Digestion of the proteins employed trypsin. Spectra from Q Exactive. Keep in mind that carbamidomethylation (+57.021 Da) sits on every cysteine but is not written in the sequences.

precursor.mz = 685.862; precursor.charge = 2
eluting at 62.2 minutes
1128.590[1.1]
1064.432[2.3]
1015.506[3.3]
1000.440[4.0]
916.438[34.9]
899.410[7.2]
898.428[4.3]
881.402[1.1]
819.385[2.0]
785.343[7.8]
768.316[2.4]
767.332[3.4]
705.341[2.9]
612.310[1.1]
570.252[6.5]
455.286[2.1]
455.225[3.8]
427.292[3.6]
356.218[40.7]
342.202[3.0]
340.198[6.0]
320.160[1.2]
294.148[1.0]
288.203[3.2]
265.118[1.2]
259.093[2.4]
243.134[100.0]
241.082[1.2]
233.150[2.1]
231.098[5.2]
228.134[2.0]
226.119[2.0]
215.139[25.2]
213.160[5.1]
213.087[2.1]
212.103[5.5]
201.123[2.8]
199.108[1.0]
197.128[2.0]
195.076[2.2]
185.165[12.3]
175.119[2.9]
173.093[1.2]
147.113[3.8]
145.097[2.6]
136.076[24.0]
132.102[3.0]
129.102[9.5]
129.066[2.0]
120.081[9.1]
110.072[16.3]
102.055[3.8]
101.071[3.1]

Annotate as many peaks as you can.
y1 +L: 132.102
y2 +T: 233.150
y6: 705.341
y7 +N: 819.385
y8 +P: 916.438
y9 +V: 1015.506
y10 +L: 1128.590
b2 +IE: 243.134
b3 +L: 356.218
b4 +V: 455.286
y8-H2O: 898.428
y8-NH3: 899.410
a2: 215.139
a4: 427.292
internal LV-CO: 185.165
internal VP: 197.128
internal PN: 212.103
internal LV: 213.160
internal PNK: 340.198
internal ELV: 342.202
internal PNKD: 455.225
internal PNKDD: 570.252
E immonium: 102.055

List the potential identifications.
IELVPNKDDNTL
Match probability: 0.99
Alternative assignments: none

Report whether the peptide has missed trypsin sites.
1 skipped, after K7.

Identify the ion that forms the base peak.
The ion b2 gives the peak at m/z 243.134; it corresponds to the first 2 residues (IE), charge 1+.

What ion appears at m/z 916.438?
The signal at m/z 916.438 is annotated y8: the last 8 residues (PNKDDNTL), charge 1+.